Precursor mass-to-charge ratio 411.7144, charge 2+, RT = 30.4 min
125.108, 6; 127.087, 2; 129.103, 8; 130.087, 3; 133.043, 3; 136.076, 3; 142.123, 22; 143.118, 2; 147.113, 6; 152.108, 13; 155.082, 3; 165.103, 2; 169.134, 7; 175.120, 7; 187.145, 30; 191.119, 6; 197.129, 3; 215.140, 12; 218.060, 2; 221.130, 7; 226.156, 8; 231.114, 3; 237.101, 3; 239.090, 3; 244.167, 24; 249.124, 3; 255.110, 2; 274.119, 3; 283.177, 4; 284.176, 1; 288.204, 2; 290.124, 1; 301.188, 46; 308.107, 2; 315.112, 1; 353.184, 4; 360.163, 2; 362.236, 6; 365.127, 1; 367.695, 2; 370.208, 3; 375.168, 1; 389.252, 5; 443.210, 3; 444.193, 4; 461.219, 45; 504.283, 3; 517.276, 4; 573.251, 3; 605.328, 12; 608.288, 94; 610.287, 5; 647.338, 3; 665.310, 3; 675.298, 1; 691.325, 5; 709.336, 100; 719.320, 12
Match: LTFC[+57.0215]GPK - 99%
Mods: carbamidomethylation on C4; Calculated mass: 821.4106 Da; Precursor error: +4.5 ppm; Share of listed intensity explained: 74%; Species: Homo sapiens; Precursor neutral mass: 821.414 Da; Residues the ladder does not order: none
Labelled peaks:
709.336,y6
608.288,y5
301.188,y3
461.219,y4
187.145,a2
244.167,y2
215.140,b2
129.103,y1-H2O
226.156,y2-H2O
221.130,int(TF-CO)
147.113,y1
691.325,y6-H2O
444.193,y4-NH3
283.177,y3-H2O
155.082,int(GP)
231.114,y4(2+)
197.129,b2-H2O
133.043,Imm-C(cam)
130.087,y1-NH3
443.210,y4-H2O
249.124,int(TF)
308.107,int(FC[+57.0215])
127.087,int(GP-CO)
218.060,int(C[+57.0215]G)
365.127,int(FC[+57.0215]G)
315.112,int(C[+57.0215]GP)

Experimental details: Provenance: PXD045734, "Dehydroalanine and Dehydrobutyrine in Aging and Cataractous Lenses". Species of origin: Homo sapiens. The sample: material: lens fiber cells; extract: urea-insoluble fraction; lens region: inner nucleus. Protein cleavage by trypsin. Acquisition: HCD on Q Exactive.